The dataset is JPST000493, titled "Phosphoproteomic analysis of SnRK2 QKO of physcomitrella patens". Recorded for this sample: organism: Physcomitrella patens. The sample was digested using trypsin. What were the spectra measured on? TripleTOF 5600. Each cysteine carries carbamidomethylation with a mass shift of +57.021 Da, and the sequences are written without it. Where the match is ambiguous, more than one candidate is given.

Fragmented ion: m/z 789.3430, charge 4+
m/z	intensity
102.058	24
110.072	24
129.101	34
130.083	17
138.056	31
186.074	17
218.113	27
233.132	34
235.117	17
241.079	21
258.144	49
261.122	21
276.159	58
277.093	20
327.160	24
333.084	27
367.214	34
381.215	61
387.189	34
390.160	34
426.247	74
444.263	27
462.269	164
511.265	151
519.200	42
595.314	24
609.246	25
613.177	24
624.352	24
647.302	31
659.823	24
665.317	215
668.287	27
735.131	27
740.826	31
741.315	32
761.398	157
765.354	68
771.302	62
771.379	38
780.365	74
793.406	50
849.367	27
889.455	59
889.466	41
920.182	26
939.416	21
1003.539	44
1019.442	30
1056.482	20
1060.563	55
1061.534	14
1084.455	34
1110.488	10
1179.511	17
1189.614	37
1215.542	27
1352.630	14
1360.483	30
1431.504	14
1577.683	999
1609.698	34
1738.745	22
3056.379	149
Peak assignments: {"precursor++": 1577.683, "y5": 665.317, "b7-H3PO4": 761.398, "b5-H3PO4": 511.265, "y2": 276.159, "y9": 1060.563, "y6": 793.406, "y2-H2O": 258.144, "y8": 1003.539, "b8-H3PO4": 889.466, "y10": 1189.614, "y18++": 1084.455, "y3-H2O": 387.189, "y1-H2O": 129.101, "b14-H3PO4": 1609.698, "b13-H3PO4++": 741.315, "y5-H2O": 647.302, "int CGD": 333.084, "y21+++": 849.367, "b5": 609.246, "b6-H3PO4": 624.352, "immonium H": 110.072, "y10++": 595.314, "y11++": 659.823, "b15-H3PO4": 1738.745}
Best match: IGS(ph)RDLHQMCGDEQEEEGPLKPYEEK
Chance of being right: 99%
PTMs: phosphorylation on S3
Chemical formula: C128H201N36O51PS2
Mass error: +0.3 ppm
Bond coverage: 9 of 25
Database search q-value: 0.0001